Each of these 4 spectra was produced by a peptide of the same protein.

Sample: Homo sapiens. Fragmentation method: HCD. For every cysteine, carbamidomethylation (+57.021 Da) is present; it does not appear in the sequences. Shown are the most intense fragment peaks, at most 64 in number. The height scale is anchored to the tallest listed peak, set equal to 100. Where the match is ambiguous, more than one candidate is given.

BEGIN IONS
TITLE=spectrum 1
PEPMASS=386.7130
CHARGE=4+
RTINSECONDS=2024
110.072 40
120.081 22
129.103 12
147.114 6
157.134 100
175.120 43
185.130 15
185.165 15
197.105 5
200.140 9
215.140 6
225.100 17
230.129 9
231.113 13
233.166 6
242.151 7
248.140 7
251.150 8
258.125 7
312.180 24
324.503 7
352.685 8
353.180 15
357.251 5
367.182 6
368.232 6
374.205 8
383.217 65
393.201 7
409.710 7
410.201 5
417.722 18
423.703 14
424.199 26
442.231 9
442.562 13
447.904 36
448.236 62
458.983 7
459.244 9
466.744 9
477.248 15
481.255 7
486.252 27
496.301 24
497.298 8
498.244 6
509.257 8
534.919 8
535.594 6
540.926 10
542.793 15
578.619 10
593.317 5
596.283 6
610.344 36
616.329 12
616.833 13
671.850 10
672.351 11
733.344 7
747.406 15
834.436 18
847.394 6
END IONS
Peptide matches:
  AIQFLHSHNIAHR 99%
Fragment matches: 110.07 immonium H, 120.08 immonium F, 157.13 a2, 175.12 y1, 185.13 b2, 197.11 HS-CO internal, 225.10 HS internal, 242.15 IQ internal, 251.15 LH internal, 312.18 y2, 324.50 y8+++, 374.21 y6++, 383.22 y3, 417.72 y7++, 477.25 y8-H2O++, 486.25 y8++, 496.30 y4, 542.79 y9++, 593.32 y5-NH3, 610.34 y5, 616.33 y10++, 616.83 b11++, 671.85 y11-NH3++, 672.35 y11-NH3++ M+1, 747.41 y6, 834.44 y7

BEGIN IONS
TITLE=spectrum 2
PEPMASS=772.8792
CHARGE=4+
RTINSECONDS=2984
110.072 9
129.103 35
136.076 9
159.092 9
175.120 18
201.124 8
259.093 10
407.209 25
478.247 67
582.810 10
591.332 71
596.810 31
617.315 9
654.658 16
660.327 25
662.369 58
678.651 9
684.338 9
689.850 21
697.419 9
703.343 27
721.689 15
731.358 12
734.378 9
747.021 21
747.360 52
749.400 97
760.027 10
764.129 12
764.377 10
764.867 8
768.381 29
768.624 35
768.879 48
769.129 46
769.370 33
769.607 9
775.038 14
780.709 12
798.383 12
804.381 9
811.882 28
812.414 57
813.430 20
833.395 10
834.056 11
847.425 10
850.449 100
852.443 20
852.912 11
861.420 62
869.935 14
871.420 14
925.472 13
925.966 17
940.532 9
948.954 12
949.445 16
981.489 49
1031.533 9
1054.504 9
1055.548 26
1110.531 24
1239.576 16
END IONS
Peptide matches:
  ARVLQEDKDHWDEVKEEMTSALATMR 99%
Fragment matches: 110.07 immonium H, 159.09 immonium W, 175.12 y1, 259.09 EE internal, 407.21 y3, 478.25 y4, 591.33 y5, 596.81 b10++, 617.32 b15+++, 660.33 b16+++, 662.37 y6, 678.65 y17+++, 684.34 y12++, 689.85 b11++, 703.34 b17+++, 747.02 b18+++, 747.36 b12++, 749.40 y7, 768.38 precursor-H2O++++, 768.62 precursor-NH3++++, 768.88 precursor-NH3++++ M+1, 769.13 precursor-NH3++++ M+2, 780.71 b19+++, 811.88 b13++, 833.40 b21+++, 850.45 y8, 852.91 b14-NH3++, 861.42 b14++, 925.47 b15++, 925.97 b15++ M+1, 940.53 b8, 948.95 y16++, 981.49 y9, 1054.50 b17++, 1055.55 b9, 1110.53 y10, 1239.58 y11

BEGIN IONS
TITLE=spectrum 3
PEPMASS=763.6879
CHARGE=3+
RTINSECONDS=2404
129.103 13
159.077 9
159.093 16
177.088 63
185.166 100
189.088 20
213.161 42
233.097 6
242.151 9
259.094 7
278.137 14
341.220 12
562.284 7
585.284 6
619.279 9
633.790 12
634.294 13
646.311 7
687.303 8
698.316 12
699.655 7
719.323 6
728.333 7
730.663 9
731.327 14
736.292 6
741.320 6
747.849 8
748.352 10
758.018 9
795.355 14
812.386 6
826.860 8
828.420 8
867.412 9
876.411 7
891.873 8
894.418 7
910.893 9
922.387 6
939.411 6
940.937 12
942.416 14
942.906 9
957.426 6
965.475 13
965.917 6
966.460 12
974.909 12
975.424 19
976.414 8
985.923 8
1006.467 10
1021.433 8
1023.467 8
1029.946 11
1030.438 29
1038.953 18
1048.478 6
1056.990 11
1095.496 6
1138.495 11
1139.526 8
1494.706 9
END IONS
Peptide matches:
  VLQEDKDHWDEVKEEMTSA 99%
Fragment matches: 159.08 y2-H2O, 159.09 immonium W, 177.09 y2, 185.17 a2, 189.09 TS internal, 213.16 b2, 233.10 MT internal, 242.15 LQ internal, 259.09 EE internal, 278.14 y3, 341.22 b3, 585.28 b5, 633.79 b10++, 634.29 b10++ M+1, 698.32 b11++, 730.66 y18+++, 731.33 y12++, 747.85 b12++, 748.35 b12++ M+1, 758.02 precursor-NH3+++, 795.36 y7, 828.42 b7, 867.41 b14-H2O++, 876.41 b14++, 894.42 y8, 940.94 b15++, 965.48 b8, 965.92 y16-H2O++, 974.91 y16++, 1006.47 b16++, 1023.47 y9, 1029.95 y17-H2O++, 1030.44 y17-NH3++, 1038.95 y17++, 1048.48 b17-NH3++, 1056.99 b17++, 1095.50 y18++, 1138.50 y10, 1494.71 b12

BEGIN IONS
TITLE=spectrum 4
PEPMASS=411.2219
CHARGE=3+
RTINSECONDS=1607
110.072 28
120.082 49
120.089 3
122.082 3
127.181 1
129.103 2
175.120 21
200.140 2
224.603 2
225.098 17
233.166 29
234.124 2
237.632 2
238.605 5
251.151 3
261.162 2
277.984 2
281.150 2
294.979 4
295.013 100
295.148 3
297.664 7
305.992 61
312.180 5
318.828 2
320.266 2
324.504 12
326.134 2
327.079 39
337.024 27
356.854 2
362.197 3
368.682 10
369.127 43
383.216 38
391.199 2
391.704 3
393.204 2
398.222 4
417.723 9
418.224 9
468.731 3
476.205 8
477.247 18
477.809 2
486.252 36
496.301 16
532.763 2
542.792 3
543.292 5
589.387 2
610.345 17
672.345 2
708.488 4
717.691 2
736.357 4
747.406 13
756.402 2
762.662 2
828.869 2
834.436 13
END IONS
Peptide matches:
  FLHSHNIAHR 99%
Fragment matches: 110.07 immonium H, 120.08 immonium F, 175.12 y1, 225.10 HS internal, 233.17 a2, 234.12 b4-H2O++, 251.15 LH internal, 261.16 b2, 312.18 y2, 324.50 y8+++, 362.20 y9+++, 368.68 b6++, 383.22 y3, 398.22 b3, 417.72 y7++, 418.22 y7++ M+1, 476.21 HSHN internal, 477.25 y8-H2O++, 486.25 y8++, 496.30 y4, 542.79 y9++, 610.35 y5, 736.36 b6, 747.41 y6, 834.44 y7

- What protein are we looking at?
  MAP kinase-activated protein kinase 3 (MAPKAPK3, Q16644).

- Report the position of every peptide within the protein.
  AIQFLHSHNIAHR (153-165), FLHSHNIAHR (156-165), ARVLQEDKDHWDEVKEEMTSALATMR (318-343), VLQEDKDHWDEVKEEMTSA (320-338).

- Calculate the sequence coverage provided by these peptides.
  Coverage = 39/382 residues = 10%.